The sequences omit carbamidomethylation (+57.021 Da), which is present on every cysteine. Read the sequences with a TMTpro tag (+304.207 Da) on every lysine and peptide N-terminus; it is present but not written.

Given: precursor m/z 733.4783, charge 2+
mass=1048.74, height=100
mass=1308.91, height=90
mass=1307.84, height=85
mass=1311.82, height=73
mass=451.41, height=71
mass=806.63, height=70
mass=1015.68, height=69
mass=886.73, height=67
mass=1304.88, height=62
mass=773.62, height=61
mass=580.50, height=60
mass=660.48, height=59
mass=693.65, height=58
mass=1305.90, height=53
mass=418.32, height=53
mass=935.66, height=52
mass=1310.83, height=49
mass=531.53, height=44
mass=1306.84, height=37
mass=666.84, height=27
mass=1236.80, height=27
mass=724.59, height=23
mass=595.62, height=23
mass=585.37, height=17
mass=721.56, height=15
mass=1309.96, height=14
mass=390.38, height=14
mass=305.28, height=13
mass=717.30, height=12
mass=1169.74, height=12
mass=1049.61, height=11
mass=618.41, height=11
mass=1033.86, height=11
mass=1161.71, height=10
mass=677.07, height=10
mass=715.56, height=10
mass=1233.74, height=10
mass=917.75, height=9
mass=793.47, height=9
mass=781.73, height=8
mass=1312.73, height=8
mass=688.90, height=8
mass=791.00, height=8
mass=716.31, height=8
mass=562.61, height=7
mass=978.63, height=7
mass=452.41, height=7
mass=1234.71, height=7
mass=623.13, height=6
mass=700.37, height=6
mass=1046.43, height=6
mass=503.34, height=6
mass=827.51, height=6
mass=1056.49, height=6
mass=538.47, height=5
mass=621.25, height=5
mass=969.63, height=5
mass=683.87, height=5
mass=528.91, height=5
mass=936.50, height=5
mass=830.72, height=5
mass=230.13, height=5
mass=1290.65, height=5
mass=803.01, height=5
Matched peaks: 390.38 = a_1 | 418.32 = b_1 | 451.41 = y_1 | 452.41 = y_1 M+1 | 503.34 = a_2 | 531.53 = b_2 | 580.50 = y_2 | 660.48 = b_3 | 693.65 = y_3 | 724.59 = precursor-H2O++ | 773.62 = b_4 | 806.63 = y_4 | 886.73 = b_5 | 917.75 = y_5-H2O | 935.66 = y_5 | 936.50 = y_5 M+1 | 1015.68 = b_6 | 1048.74 = y_6 | 1049.61 = y_6 M+1
Ranked matches:
1) IIEIIEK (uncertain, 40%)
2) LIELLEK (uncertain, 40%)
3) LLELLEK (outside chance, 5%)
4) LIEILEK (outside chance, 5%)
The sequence fits with Ile and with Leu.
Observed mass: 1464.942 Da

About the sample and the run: The specimen is from Mus musculus. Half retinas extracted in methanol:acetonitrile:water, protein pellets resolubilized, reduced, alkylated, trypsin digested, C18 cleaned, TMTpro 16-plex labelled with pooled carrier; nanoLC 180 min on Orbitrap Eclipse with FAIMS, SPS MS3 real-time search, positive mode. The digest was prepared with trypsin. The spectra come from Orbitrap Eclipse, and fragmentation was by CID. Fragment masses are of low resolution, good to about 0.5 m/z.